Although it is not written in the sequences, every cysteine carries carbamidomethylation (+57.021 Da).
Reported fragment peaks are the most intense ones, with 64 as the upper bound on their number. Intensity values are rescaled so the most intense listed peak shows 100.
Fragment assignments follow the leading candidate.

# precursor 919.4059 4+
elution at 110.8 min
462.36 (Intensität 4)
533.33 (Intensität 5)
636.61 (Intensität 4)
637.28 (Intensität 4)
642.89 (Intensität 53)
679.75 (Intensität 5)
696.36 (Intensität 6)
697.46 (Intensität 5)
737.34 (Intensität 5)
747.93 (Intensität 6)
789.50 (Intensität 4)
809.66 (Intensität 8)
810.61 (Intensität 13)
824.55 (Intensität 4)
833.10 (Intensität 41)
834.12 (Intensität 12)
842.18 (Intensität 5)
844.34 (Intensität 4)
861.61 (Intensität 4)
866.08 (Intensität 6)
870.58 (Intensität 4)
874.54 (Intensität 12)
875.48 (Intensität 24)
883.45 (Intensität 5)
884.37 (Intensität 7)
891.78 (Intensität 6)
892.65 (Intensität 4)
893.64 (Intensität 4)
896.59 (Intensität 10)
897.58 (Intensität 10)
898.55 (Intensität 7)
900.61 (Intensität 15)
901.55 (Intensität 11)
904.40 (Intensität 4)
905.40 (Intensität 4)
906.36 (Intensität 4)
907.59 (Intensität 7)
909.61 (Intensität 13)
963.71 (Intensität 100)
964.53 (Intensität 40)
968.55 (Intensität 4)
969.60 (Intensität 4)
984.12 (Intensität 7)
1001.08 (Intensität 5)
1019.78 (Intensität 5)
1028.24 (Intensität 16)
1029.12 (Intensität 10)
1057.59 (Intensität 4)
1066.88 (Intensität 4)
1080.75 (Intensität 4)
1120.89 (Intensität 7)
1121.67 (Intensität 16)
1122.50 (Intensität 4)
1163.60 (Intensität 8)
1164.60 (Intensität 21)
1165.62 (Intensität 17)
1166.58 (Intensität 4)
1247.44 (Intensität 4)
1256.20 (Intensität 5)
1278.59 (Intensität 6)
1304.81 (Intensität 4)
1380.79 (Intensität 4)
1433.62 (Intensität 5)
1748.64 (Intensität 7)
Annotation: 642.89 [y16+++] | 810.61 [b13++] | 963.71 [y16++] | 1028.24 [y17++] | 1164.60 [y9] | 1165.62 [y9 isotope] | 1247.44 [b10] | 1433.62 [b12] | 1748.64 [b14]
ID: KPDDWDDEMDGEWEPPQIDNPEYKGEWKPK selected as M+1, 70%
Precursor neutral mass: 3673.594 Da (M+1 peak)

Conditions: Derived from Magallana gigas. The sample: material: gill mitochondria; extract: phosphoprotein-enriched mitochondrial proteins. Cleavage enzyme: trypsin. Fragmentation mode: CID. Fragment tolerance: 0.5 m/z.